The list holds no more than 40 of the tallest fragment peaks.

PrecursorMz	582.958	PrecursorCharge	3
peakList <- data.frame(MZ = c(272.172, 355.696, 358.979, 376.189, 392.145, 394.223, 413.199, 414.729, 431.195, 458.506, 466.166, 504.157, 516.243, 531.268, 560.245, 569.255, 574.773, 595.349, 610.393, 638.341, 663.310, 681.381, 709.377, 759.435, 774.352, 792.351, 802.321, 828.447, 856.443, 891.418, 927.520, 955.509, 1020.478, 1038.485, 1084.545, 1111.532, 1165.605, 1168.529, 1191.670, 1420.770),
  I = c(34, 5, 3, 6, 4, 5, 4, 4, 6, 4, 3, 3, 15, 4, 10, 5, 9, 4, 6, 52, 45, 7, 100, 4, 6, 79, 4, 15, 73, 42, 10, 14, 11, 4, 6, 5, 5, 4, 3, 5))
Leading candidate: (+26.02)-RGGPPFAFVEFEDPR (favoured)
Neutral mass: 1745.852 Da
Ion assignments:
272.17  y2
376.19  internal FVE
392.15  internal FED
394.22  b4
516.24  y4
638.34  b6
663.31  y5
681.38  a7
709.38  b7
774.35  y6-H2O
792.35  y6
828.45  a8
856.44  b8
891.42  y7
927.52  a9
955.51  b9
1020.48  y8-H2O
1038.49  y8
1084.55  b10

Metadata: Organisms in this study: Caenorhabditis elegans and Homo sapiens. Sample details: strain: Flp-In T-REx 293 (HEK293-derived). The proteins had been digested by trypsin. Analysis was carried out on timsTOF Pro.